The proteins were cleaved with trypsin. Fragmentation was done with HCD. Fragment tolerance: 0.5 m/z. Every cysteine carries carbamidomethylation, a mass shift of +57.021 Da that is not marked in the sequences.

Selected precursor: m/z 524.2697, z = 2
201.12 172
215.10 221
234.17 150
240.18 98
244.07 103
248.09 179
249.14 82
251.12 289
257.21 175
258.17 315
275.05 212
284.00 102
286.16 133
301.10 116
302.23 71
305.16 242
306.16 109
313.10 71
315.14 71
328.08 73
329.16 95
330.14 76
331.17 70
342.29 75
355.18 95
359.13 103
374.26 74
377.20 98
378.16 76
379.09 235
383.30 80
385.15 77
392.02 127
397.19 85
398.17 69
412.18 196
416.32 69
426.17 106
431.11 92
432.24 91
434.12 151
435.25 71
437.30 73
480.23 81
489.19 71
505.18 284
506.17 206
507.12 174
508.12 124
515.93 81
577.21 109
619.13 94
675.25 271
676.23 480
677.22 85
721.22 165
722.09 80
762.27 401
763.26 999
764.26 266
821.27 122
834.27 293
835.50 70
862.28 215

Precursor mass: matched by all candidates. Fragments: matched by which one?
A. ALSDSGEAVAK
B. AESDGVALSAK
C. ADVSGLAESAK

C: ADVSGLAESAK.

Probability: 99%
Explained peaks:
a3 258.17
b3 286.16
y3 305.16
b5-H2O 412.18
y4 434.12
y5 505.18
y7 675.25
y8 762.27